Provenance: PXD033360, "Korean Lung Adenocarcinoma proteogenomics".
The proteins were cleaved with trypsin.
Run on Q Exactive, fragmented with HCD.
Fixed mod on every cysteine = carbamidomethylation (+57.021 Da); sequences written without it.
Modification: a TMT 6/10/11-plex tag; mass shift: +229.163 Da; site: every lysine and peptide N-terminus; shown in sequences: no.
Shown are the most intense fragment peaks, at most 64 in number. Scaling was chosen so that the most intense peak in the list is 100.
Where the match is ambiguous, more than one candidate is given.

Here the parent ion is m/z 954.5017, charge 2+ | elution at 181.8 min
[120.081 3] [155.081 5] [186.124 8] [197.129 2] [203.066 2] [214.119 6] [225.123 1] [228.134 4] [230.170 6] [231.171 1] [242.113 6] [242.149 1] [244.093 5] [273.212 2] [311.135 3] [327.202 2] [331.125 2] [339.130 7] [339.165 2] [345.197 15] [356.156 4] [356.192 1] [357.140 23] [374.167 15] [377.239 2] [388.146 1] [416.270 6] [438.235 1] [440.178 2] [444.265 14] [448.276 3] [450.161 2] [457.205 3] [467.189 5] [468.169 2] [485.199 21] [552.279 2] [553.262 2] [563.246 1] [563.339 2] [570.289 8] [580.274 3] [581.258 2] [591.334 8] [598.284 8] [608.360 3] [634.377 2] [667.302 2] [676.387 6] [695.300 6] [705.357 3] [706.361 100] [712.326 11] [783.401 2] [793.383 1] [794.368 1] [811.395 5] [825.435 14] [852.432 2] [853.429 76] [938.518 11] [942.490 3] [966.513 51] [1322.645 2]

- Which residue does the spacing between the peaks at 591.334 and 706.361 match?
  They sit 115.027 apart, and that matches aspartate (D) (residue mass 115.027).

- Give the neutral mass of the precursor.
  1906.989 Da. Working: subtract the proton mass 1.00728 from the m/z, then multiply by 2.

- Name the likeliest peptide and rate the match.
  DVFDFIPGSDQLNVI
P(correct): 0.99

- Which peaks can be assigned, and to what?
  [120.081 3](immonium F) [155.081 5](internal PG) [186.124 8](internal NV-CO) [197.129 2](?) [203.066 2](internal SD) [214.119 6](internal NV) [225.123 1](?) [228.134 4](internal LN) [230.170 6](whole tag) [231.171 1](y2) [242.113 6](internal PGS) [242.149 1](internal QL) [244.093 5](internal DQ) [273.212 2](?) [311.135 3](?) [327.202 2](y3-H2O) [331.125 2](internal SDQ) [339.130 7](?) [339.165 2](?) [345.197 15](b1) [356.156 4](?) [356.192 1](internal QLN) [357.140 23](internal PGSD) [374.167 15](?) [377.239 2](?) [388.146 1](internal GSDQ) [416.270 6](a2) [438.235 1](?) [440.178 2](?) [444.265 14](b2) [448.276 3](?) [450.161 2](?) [457.205 3](?) [467.189 5](?) [468.169 2](?) [485.199 21](internal PGSDQ) [552.279 2](?) [553.262 2](?) [563.246 1](?) [563.339 2](a3) [570.289 8](?) [580.274 3](?) [581.258 2](?) [591.334 8](b3) [598.284 8](internal PGSDQL) [608.360 3](?) [634.377 2](?) [667.302 2](?) [676.387 6](?) [695.300 6](?) [705.357 3](?) [706.361 100](b4) [712.326 11](?) [783.401 2](?) [793.383 1](?) [794.368 1](?) [811.395 5](?) [825.435 14](a5) [852.432 2](?) [853.429 76](b5) [938.518 11](a6) [942.490 3](y9) [966.513 51](b6) [1322.645 2](b10)

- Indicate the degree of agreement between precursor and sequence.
  Taking 954.5012 as the calculated m/z, the error equals +0.5 ppm.

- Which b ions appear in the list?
  b1, b2, b3, b4, b5, b6 and b10.